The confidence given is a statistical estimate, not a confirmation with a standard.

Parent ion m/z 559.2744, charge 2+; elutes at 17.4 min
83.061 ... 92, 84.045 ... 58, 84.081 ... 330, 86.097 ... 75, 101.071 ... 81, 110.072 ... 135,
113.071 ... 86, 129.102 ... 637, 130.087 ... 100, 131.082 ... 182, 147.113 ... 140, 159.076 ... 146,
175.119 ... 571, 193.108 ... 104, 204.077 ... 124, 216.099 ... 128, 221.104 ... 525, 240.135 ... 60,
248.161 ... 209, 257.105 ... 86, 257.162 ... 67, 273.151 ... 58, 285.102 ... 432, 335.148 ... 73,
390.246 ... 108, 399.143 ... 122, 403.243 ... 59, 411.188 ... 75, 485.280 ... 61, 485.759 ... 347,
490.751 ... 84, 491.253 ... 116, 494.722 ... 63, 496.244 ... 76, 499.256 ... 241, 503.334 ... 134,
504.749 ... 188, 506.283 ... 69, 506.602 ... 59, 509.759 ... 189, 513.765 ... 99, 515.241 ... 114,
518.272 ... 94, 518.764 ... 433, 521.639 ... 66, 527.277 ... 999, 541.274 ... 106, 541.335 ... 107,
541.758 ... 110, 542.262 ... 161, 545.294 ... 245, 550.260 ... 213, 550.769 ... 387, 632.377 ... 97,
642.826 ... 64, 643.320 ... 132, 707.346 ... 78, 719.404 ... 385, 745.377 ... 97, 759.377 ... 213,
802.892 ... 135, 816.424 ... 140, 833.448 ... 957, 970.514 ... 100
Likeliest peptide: M[Oxidation]HNSEISKR
Match probability: 99%
Mods: oxidation on M1 | Calculated mass: 1116.5346 Da | Share of listed intensity explained: 50% | Measured neutral mass: 1116.534 Da | Order not fixed by the main ion series: S7-K8
Fragment assignments:
84.045 → imm E-H2O
84.081 → imm K-NH3
86.097 → imm L/I
110.072 → imm H
175.119 → y_1
221.104 → b_2-CH4SO
257.105 → a_2
285.102 → b_2
335.148 → b_3-CH4SO
390.246 → y_3
399.143 → b_3
485.759 → y_8^2+
503.334 → y_4
527.277 → p-CH4SO^2+
550.769 → p-NH3^2+
632.377 → y_5
719.404 → y_6
816.424 → y_7-NH3
833.448 → y_7
970.514 → y_8

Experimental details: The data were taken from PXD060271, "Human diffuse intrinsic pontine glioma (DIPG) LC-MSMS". Sample: Homo sapiens. Recorded for this sample: material: cells; extract: anti-Flag immunoprecipitation. Protease used: trypsin. Spectra were acquired by HCD fragmentation; the instrument was Q Exactive HF.